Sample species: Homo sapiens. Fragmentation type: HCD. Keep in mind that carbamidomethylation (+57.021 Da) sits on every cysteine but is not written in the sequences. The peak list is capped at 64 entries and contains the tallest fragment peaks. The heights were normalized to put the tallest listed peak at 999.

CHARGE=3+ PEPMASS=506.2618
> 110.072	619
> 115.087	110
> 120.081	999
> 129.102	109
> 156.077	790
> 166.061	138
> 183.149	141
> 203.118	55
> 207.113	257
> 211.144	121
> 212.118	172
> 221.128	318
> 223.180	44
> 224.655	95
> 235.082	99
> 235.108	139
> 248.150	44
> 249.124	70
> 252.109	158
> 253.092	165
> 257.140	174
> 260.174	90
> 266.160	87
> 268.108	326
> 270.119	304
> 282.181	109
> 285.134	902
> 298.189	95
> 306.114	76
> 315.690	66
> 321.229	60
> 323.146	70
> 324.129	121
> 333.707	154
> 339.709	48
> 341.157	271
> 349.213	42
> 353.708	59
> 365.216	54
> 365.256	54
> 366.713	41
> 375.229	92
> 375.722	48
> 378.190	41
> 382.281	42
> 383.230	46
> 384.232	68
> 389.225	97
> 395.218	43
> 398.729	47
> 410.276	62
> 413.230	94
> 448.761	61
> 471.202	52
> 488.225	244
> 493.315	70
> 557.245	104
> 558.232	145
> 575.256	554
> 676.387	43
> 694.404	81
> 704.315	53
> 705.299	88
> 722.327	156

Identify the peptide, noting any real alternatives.
  FHKPLATFSFANH - very high, 99%

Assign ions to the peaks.
imm F = 120.081 | b2 = 285.134 | y1 = 156.077 | imm H = 110.072 | y5 = 575.256 | TF-CO internal = 221.128 | y2 = 270.119 | y3 = 341.157 | FS-CO internal = 207.113 | y4 = 488.225 | a2 = 257.140 | y2-NH3 = 253.092 | y2-H2O = 252.109 | y6 = 722.327 | y5-NH3 = 558.232 | PL-CO internal = 183.149 | FS internal = 235.108 | y3-NH3 = 324.129 | PL internal = 211.144 | PLA internal = 282.181 | y5-H2O = 557.245 | b7-H2O++ = 389.225 | b3 = 413.230 | y6-NH3 = 705.299 | HK internal = 266.160 | b6 = 694.404 | TF internal = 249.124 | y3-H2O = 323.146 | KPLA internal = 410.276 | y6-H2O = 704.315 | y4-NH3 = 471.202 | PLAT internal = 383.230 | b6-H2O = 676.387 | b3-H2O = 395.218

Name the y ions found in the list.
y1, y2, y3, y4, y5 and y6.

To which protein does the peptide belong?
Protein N-lysine methyltransferase METTL21A (METTL21A, Q8WXB1), residues 17 to 29.

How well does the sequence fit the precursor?
Calculated m/z 506.2614 implies an error of +0.8 ppm.

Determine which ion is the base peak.
The signal at m/z 120.081 is annotated imm F: the immonium ion of phenylalanine.